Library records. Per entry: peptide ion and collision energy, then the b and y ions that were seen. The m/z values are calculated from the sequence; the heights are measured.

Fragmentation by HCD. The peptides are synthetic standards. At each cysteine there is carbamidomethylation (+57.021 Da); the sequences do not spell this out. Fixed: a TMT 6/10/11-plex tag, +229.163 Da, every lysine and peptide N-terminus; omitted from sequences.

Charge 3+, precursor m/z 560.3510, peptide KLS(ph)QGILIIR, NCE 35
(175.119, 1.00) = y1,
(288.203, 0.09) = y2,
(294.218, 0.49) = b1^2,
(350.760, 0.39) = b2^2,
(401.287, 0.08) = y3,
(434.259, 0.06) = b3^2,
(498.288, 0.03) = b4^2,
(514.371, 0.20) = y4,
(526.799, 0.13) = b5^2,
(583.341, 0.27) = b6^2,
(587.428, 0.04) = b1,
(627.455, 0.08) = y5,
(639.883, 0.30) = b7^2,
(684.477, 0.16) = y6,
(696.425, 0.14) = b8^2,
(700.512, 0.01) = b2,
(752.967, 0.07) = b9^2,
(812.535, 0.20) = y7

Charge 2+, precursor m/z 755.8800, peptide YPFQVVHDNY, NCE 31
(393.234, 0.40) = b1,
(411.151, 0.01) = y3,
(490.286, 0.03) = b2,
(548.210, 0.53) = y4,
(550.808, 0.24) = b7^2,
(608.322, 0.56) = b8^2,
(637.355, 0.17) = b3,
(647.278, 0.11) = y5,
(665.343, 0.26) = b9^2,
(746.347, 0.03) = y6,
(765.413, 0.77) = b4,
(864.482, 0.97) = b5,
(963.550, 1.00) = b6,
(1100.609, 0.03) = b7,
(1118.526, 0.10) = y9

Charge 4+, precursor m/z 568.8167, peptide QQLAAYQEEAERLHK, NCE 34
(257.171, 0.01) = y2^2,
(358.229, 0.07) = b1,
(376.276, 0.13) = y1,
(391.764, 0.07) = y4^2,
(456.285, 0.05) = y5^2,
(456.919, 0.02) = y9^3,
(486.287, 0.56) = b2,
(491.803, 0.27) = y6^2,
(511.274, 0.07) = y10^3,
(513.335, 0.05) = y2,
(534.953, 0.02) = y11^3,
(556.325, 0.48) = y7^2,
(599.371, 0.36) = b3,
(620.846, 1.00) = y8^2,
(626.419, 0.03) = y3,
(670.409, 0.46) = b4,
(684.875, 0.74) = y9^2,
(741.446, 0.64) = b5,
(766.407, 0.38) = y10^2,
(801.925, 0.34) = y11^2,
(837.444, 0.12) = y12^2,
(904.509, 0.08) = b6

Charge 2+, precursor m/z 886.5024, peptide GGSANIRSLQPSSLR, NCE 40
(175.119, 1.00) = y1,
(287.192, 0.14) = b1,
(288.203, 0.11) = y2,
(344.213, 0.08) = b2,
(375.235, 0.05) = y3,
(431.245, 0.19) = b3,
(443.259, 0.07) = b7^2,
(462.267, 0.02) = y4,
(486.775, 0.05) = b8^2,
(502.282, 0.22) = b4,
(559.320, 0.32) = y5,
(578.844, 0.05) = y10^2,
(607.346, 0.17) = b10^2,
(616.325, 0.57) = b5,
(655.873, 0.03) = b11^2,
(671.383, 0.03) = y12^2,
(687.378, 0.10) = y6,
(699.389, 0.10) = b12^2,
(729.409, 0.29) = b6,
(742.905, 0.14) = b13^2,
(743.410, 0.13) = y14^2,
(799.447, 0.15) = b14^2,
(800.462, 0.14) = y7,
(885.510, 0.08) = b7,
(887.495, 0.27) = y8,
(972.542, 0.03) = b8,
(1085.626, 0.13) = b9,
(1213.685, 0.13) = b10,
(1484.802, 0.04) = b13

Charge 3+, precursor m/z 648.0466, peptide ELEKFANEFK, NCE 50
(359.213, 1.00) = b1,
(376.276, 0.32) = y1,
(472.297, 0.35) = b2,
(479.802, 0.08) = b4^2,
(523.344, 0.23) = y2,
(553.337, 0.05) = b5^2,
(588.855, 0.03) = b6^2,
(601.339, 0.50) = b3,
(645.877, 0.04) = b7^2,
(652.387, 0.06) = y3,
(766.430, 0.08) = y4,
(837.467, 0.08) = y5,
(958.597, 0.03) = b4,
(984.535, 0.04) = y6

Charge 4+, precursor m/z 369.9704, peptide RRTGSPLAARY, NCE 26
(182.081, 0.01) = y1,
(234.152, 0.02) = b4^3,
(240.632, 0.02) = y4^2,
(263.163, 0.33) = b5^3,
(295.514, 0.43) = b6^3,
(333.208, 0.12) = b7^3,
(338.182, 0.03) = y2,
(345.700, 0.01) = y6^2,
(350.724, 0.01) = b4^2,
(356.887, 0.03) = b8^3,
(394.240, 0.08) = b5^2,
(409.219, 0.27) = y3,
(442.767, 0.06) = b6^2,
(480.257, 1.00) = y4,
(499.309, 0.15) = b7^2,
(534.827, 0.04) = b8^2,
(593.341, 0.11) = y5,
(690.393, 0.04) = y6

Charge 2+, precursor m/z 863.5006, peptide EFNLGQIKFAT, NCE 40
(359.213, 1.00) = b1,
(506.281, 0.44) = b2,
(620.324, 0.87) = b3,
(694.919, 0.36) = b8^2,
(695.429, 0.51) = y4,
(733.408, 0.32) = b4,
(768.453, 0.16) = b9^2,
(790.430, 0.37) = b5,
(803.971, 0.04) = b10^2,
(808.513, 0.13) = y5,
(918.488, 0.79) = b6,
(936.572, 0.03) = y6,
(993.593, 0.13) = y7,
(1031.572, 0.25) = b7,
(1106.677, 0.06) = y8,
(1220.720, 0.04) = y9

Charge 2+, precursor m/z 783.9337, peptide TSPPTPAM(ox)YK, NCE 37
(331.218, 0.62) = b1,
(376.276, 0.33) = y1,
(418.250, 1.00) = b2,
(427.736, 0.06) = y5^2,
(478.260, 0.02) = y6^2,
(515.303, 0.04) = b3,
(526.786, 0.02) = y7^2,
(539.339, 0.28) = y2,
(575.312, 0.16) = y8^2,
(612.355, 0.01) = b4,
(713.403, 0.32) = b5,
(757.412, 0.01) = y4,
(854.464, 0.19) = y5,
(881.493, 0.10) = b7,
(955.512, 0.02) = y6,
(1052.565, 0.07) = y7,
(1149.618, 0.12) = y8,
(1191.592, 0.01) = b9,
(1236.650, 0.04) = y9